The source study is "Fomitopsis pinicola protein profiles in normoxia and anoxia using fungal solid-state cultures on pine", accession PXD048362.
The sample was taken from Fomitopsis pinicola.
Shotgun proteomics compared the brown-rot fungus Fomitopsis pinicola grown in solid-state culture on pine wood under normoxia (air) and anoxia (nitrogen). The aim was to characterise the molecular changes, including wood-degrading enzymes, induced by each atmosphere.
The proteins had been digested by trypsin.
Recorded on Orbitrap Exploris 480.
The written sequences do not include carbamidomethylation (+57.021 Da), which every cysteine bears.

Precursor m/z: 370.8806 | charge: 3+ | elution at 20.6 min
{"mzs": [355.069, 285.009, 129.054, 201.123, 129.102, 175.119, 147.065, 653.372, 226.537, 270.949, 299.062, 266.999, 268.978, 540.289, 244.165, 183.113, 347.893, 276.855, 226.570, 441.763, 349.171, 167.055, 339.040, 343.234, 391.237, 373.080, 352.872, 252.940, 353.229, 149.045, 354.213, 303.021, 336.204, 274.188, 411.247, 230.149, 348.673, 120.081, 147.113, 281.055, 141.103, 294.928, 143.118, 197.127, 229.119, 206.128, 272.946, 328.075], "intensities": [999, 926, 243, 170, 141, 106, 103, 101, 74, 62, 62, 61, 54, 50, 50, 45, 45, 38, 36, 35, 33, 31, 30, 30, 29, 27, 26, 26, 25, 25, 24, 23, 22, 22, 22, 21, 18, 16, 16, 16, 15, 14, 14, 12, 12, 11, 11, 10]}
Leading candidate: DLTKIEHVR 90%
Molecular formula: C48H83N15O15; Monoisotopic mass: 1109.6193 Da; Precursor mass error: +0.6 ppm; Explained intensity: 14%; Backbone bonds with an ion: 7 of 8; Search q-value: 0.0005; Stretches of unproven order: D1-L2
Annotated peaks:
y1+: 175.119
y2+: 274.188
y3+: 411.247
y3++: 206.128
y4+: 540.289
y5+: 653.372
y6++: 391.237
y7++: 441.763
b2+: 229.119
a2+: 201.123